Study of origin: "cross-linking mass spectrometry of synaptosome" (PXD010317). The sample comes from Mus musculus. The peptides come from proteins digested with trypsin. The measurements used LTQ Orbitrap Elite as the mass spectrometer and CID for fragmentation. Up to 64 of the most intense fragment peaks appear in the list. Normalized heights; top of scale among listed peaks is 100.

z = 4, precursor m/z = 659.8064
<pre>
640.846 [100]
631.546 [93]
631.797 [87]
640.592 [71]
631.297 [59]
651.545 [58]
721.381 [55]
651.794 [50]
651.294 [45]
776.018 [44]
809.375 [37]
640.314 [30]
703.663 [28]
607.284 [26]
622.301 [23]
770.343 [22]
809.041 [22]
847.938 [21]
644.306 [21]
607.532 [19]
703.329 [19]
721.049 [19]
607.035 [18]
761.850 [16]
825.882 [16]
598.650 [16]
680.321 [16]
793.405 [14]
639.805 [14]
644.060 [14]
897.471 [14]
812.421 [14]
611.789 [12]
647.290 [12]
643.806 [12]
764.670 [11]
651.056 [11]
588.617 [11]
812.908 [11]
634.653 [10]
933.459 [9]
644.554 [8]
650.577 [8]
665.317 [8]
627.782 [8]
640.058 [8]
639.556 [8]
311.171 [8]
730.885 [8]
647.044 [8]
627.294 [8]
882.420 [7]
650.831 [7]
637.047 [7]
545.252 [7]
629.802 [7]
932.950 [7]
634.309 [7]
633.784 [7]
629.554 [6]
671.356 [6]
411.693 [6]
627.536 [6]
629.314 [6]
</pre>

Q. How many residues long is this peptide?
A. Number of residues: 21.

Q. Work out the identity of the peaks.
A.
311.17	b3
411.69	y6++
588.62	y14+++
607.04	y19++++
607.28	y19++++ M+1
607.53	y19++++ M+2
611.79	y10++
622.30	y15+++
631.30	y20++++
631.55	y20++++ M+1
631.80	y20++++ M+2
643.81	parent-CH4SO++++
644.06	parent-CH4SO++++ M+1
644.31	parent-CH4SO++++ M+2
644.55	parent-CH4SO++++ M+3
665.32	y16+++
680.32	y11++
703.33	y17+++
703.66	y17+++ M+1
761.85	y12++
776.02	y18+++
809.04	y19+++
809.38	y19+++ M+1
825.88	y13++
882.42	y14++
932.95	y15++
933.46	y15++ M+1

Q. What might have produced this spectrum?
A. NPVW(diox)NETLQYHGITEEDM(ox)QRK
ID confidence: fairly high, 85%
Lower-ranked matches: none close